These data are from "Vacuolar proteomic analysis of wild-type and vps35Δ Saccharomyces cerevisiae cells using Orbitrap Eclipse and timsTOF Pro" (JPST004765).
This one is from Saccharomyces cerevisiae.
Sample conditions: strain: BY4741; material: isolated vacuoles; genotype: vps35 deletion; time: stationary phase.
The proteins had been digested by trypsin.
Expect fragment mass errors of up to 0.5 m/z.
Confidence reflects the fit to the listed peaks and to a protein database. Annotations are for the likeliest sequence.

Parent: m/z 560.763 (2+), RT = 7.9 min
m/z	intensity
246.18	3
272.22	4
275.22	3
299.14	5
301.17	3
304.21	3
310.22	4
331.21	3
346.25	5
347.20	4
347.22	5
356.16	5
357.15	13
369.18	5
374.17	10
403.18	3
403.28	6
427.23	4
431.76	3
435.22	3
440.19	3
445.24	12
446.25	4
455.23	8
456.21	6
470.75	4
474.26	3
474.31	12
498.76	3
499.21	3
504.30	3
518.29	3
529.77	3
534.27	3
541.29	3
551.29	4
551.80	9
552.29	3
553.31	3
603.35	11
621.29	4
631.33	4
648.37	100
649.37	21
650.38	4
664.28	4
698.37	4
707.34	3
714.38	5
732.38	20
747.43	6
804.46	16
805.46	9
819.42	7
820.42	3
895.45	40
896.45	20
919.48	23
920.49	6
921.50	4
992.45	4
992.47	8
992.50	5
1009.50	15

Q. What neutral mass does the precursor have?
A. Result 1119.511 Da; calc: (m/z − 1.00728) × 2.

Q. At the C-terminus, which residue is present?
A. Arginine (R).

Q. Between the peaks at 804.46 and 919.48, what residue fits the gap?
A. A difference of 115.02 is observed; it matches aspartate (D), residue mass 115.03.

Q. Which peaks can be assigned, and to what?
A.
* 304.21 = y2+
* 403.28 = y3+
* 474.31 = y4+
* 648.37 = y6+
* 747.43 = y7+
* 804.46 = y8+
* 919.48 = y9+
* 374.17 = b4+
* 631.33 = y6-NH3+
* 299.14 = b3-H2O+
* 356.16 = b4-H2O+
* 357.15 = b4-NH3+
* 455.23 = b5-H2O+
* 346.25 = a4+
* 445.24 = a5+
* 551.80 = p-H2O++
* 649.37 = y6+ isotope
* 805.46 = y8+ isotope
* 920.49 = y9+ isotope

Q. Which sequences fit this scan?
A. SNDGVSSAVER
How sure: 99%

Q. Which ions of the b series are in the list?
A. b4.

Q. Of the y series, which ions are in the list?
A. y2, y3, y4, y6, y7, y8 and y9.

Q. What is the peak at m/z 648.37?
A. The identity of the m/z 648.37 peak is y6+: the last 6 residues (SSAVER), charge 1+.